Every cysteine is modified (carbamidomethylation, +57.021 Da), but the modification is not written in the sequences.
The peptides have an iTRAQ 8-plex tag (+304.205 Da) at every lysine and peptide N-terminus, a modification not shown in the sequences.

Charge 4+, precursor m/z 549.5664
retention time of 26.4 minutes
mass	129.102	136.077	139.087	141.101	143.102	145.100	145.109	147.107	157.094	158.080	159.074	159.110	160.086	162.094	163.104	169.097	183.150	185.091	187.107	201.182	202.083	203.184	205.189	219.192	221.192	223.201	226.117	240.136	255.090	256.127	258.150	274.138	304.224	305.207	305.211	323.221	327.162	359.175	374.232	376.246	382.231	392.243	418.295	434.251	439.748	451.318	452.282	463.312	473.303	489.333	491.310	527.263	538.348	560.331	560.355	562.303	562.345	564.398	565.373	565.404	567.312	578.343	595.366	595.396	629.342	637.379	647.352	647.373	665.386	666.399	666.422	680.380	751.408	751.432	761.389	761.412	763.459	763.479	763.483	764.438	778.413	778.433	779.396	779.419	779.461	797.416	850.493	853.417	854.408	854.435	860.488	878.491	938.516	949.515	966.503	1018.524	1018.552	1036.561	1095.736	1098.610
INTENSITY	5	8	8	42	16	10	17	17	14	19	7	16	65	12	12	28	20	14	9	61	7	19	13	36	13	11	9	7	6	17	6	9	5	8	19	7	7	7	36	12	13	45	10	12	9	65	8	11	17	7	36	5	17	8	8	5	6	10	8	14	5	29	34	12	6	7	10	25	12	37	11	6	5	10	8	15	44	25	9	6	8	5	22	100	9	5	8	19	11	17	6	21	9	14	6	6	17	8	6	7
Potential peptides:
* SVSSNVASVSPIPAGSK - near certain
Modifications: only the fixed ones
Formula: C81[13C]14H163N25[15N]2O31
Bonds covered: 13 of 16
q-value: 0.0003
Protein: Cytoplasmic dynein 1 light intermediate chain 1 (Dync1li1, Q8R1Q8)
Ion assignments: b5 779.419, y1 451.318, b1 392.243, y5 763.459, y4 666.399, b2 491.310, y3 595.366, b3 578.343, b4-H2O 647.373, b6 878.491, cleaved tag 305.211, b8-H2O 1018.552, y2 538.348, int VSS-H2O 256.127, b2-H2O 473.303, b5-H2O 761.412, b7 949.515, y5++ 382.231, b4 665.386, a2 463.312, int VSS 274.138, int PAG 226.117, b3-H2O 560.331, b8 1036.561, a6 850.493, a4 637.379, b6-H2O 860.488

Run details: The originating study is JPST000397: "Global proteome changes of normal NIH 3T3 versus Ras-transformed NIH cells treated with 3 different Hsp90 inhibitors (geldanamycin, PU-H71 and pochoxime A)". The sample was obtained from Mus musculus. Enzyme: trypsin. The peptides were measured on TripleTOF 5600.